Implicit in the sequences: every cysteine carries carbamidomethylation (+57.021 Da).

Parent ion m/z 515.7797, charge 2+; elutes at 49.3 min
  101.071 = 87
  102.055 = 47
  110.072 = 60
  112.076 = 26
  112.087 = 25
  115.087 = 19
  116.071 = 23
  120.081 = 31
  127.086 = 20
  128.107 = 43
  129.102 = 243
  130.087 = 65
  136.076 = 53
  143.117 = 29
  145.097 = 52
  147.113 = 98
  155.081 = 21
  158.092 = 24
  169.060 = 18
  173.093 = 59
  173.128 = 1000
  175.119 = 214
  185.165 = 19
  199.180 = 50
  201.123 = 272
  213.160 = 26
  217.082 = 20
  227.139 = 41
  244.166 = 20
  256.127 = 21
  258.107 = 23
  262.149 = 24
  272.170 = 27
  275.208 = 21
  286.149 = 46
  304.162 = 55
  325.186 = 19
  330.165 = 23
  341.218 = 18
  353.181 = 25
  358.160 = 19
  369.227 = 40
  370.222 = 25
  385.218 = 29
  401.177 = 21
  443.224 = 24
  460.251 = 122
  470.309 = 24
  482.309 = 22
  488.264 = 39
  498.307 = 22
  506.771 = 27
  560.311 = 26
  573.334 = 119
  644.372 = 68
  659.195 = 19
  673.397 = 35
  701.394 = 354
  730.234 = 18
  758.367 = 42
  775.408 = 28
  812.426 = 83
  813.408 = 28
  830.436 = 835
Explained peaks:
mz,ion
175.119,y1
304.162,y2
460.251,y3
573.334,y4
644.372,y5
701.394,y6
830.436,y7
201.123,b2
330.165,b3
158.092,y1-NH3
286.149,y2-H2O
443.224,y3-NH3
812.426,y7-H2O
813.408,y7-NH3
173.128,a2
506.771,precursor-H2O²⁺
258.107,int. EGA
341.218,int. ALK(fo)
102.055,Imm-E
112.087,Imm-R-NH3
Proposed sequence: TVEGALK(fo)ER - 90%
Modifications: formylation on K7 | Theoretical neutral mass: 1029.5455 Da | Matched intensity: 67% | Bond coverage: 7 of 8 | Taxon: Mus musculus

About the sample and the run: Material from Mus musculus was analysed. Conditions of this sample: genotype: wild type; material: heart; extract: integral membrane fraction (carbonate-extracted); time: adult. Proteins were digested with trypsin.